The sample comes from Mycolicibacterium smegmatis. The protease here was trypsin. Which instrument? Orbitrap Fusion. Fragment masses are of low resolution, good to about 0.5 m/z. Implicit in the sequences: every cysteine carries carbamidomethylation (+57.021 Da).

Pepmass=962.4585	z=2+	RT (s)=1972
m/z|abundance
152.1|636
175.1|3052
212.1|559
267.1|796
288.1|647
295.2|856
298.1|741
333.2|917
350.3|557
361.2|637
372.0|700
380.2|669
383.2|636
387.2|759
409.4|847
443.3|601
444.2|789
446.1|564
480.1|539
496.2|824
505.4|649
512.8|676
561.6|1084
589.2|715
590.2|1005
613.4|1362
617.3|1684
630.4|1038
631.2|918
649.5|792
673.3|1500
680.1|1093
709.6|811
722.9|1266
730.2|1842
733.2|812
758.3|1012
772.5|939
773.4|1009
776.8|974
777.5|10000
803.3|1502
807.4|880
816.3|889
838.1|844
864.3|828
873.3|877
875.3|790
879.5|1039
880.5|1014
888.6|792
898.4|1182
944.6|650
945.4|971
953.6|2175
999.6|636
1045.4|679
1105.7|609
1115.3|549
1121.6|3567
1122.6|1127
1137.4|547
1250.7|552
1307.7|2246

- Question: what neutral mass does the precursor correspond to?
  The value is 1922.902 Da, the product of (m/z − 1.00728) and 2.

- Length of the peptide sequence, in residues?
  16 residues.

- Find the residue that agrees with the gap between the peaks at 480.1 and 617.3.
  Between the peaks lies a gap of 137.2, matching histidine (H), for which the residue mass is 137.1.

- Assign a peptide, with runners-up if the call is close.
  * FFNAHGEPVHDELQQR (confidence 99%)

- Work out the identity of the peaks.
  1121.6 (y(9)); 175.1 (y(1)); 1307.7 (y(11)); 953.6 (prec-H2O++); 617.3 (b(5)); 803.3 (b(7)); 673.3 (y(5)); 722.9 (y(12)++); 1122.6 (y(9) iso1); 561.6 (y(9)++); 758.3 (y(13)++); 295.2 (b(2)); 409.4 (b(3)); 267.1 (a(2)); 589.2 (a(5)); 512.8 (y(8)++); 999.6 (b(9)); 1250.7 (y(10)); 480.1 (b(4))

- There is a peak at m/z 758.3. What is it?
  That peak, m/z 758.3, is y(13)++: the last 13 residues (AHGEPVHDELQQR), charge 2+.

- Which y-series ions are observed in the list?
  y1, y5, y8, y9, y10, y11, y12 and y13.

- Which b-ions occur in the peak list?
  b2, b3, b4, b5, b7 and b9.

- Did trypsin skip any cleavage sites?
  Missed cleavages: none.